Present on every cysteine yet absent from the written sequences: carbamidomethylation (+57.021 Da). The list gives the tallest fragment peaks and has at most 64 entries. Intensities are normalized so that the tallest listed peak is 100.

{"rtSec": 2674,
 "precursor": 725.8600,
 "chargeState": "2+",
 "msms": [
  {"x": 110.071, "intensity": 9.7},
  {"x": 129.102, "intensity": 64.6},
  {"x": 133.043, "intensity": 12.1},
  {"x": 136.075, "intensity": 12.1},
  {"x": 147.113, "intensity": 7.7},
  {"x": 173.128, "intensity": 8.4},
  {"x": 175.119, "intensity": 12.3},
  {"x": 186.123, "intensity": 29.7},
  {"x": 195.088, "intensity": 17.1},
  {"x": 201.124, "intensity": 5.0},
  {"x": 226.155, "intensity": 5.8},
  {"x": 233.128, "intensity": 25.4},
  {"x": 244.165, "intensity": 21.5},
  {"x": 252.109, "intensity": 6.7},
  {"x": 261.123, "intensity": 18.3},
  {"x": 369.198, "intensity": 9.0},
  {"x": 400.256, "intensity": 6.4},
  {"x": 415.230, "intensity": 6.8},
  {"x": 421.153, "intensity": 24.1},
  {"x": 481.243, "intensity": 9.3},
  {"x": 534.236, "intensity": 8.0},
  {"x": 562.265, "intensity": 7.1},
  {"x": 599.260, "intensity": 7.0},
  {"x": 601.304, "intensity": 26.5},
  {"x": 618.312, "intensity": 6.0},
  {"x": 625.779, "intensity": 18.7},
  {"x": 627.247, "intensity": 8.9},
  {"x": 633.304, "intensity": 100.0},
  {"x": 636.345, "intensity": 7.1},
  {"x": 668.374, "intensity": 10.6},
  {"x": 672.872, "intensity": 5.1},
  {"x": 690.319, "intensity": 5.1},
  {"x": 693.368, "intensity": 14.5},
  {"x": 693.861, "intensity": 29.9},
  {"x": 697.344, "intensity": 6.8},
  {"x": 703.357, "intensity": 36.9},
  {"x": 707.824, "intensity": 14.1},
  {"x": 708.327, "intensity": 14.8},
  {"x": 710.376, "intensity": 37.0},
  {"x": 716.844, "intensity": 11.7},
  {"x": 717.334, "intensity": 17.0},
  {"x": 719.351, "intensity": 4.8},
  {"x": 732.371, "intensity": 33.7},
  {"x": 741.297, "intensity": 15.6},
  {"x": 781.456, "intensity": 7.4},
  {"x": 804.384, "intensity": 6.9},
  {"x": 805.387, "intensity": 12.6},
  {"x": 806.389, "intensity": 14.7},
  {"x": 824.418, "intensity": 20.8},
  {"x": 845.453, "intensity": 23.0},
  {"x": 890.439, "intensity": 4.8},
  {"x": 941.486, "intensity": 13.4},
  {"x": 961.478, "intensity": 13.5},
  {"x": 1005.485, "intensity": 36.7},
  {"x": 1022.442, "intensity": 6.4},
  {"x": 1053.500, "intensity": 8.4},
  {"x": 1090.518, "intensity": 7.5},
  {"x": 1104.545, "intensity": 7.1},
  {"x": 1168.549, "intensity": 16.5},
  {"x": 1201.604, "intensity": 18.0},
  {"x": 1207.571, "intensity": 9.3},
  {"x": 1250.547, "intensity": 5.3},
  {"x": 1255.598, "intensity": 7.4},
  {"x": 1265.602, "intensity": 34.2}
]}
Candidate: GKPYCIGIM(+15.99)GNPK (99%)
Mods: oxidation on M9
Theoretical neutral mass: 1449.7108 Da
Share of listed intensity explained: 54%
Bond coverage: 9 of 12
Order not shown by the fragments: G1-K2, G7-I8, G10-N11
Explained peaks:
147.11 → y1
244.17 → y2
415.23 → y4
562.27 → y5
732.37 → y7
845.45 → y8
1005.49 → y9
1168.55 → y10
1265.60 → y11
633.30 → y11 2+
186.12 → b2
719.35 → b6
129.10 → y1-H2O
226.16 → y2-H2O
668.37 → y7-CH4SO
781.46 → y8-CH4SO
941.49 → y9-CH4SO
1104.55 → y10-CH4SO
1201.60 → y11-CH4SO
601.30 → y11-CH4SO 2+
693.86 → p-CH4SO 2+
421.15 → int(PYC)
534.24 → int(PYCI)
133.04 → Imm-C(cam)
136.08 → Imm-Y

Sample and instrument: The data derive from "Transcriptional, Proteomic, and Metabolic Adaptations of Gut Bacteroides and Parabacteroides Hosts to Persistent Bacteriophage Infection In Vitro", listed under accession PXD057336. Digestion protease: trypsin. Mass spectrometer: Orbitrap Exploris 480. Fragmentation method: HCD.